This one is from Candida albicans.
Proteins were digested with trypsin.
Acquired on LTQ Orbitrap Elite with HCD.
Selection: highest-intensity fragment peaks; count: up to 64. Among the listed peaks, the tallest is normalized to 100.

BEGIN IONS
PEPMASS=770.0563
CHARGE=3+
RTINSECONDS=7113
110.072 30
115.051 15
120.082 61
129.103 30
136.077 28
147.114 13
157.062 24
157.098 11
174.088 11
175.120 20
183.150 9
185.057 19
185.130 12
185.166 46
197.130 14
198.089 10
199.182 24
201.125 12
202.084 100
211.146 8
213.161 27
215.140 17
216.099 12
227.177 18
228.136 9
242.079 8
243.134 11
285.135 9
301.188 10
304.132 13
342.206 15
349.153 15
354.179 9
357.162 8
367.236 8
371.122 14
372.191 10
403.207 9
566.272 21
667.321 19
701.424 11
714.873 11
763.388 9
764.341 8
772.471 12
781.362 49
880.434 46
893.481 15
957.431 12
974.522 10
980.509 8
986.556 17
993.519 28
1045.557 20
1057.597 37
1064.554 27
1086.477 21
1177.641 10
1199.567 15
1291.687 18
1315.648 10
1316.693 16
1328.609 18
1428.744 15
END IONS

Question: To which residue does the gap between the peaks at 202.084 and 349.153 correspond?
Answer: The gap equals 147.069 and corresponds to phenylalanine (F), which has a residue mass of 147.068.

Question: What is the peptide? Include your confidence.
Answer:
1. SNFSSPLFHNLAIVNTYNGGR - 99%

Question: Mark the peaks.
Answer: 110.072 = imm. H, 115.051 = int. GG, 120.082 = imm. F, 136.077 = imm. Y, 174.088 = a2, 175.120 = y1, 183.150 = int. PL-CO, 185.057 = b2-NH3, 185.130 = int. LA, 185.166 = int. IV-CO, 198.089 = int. NT-H2O, 202.084 = b2, 211.146 = int. PL, 213.161 = int. IV, 216.099 = int. NT, 228.136 = int. NL, 285.135 = int. FH, 349.153 = b3, 403.207 = y4, 566.272 = y5, 667.321 = y6, 714.873 = b13^2, 764.341 = y7-NH3, 781.362 = y7, 880.434 = b8, 893.481 = y16^2, 980.509 = y18^2, 993.519 = y9, 1064.554 = y10, 1177.641 = y11, 1291.687 = y12, 1315.648 = b12, 1428.744 = b13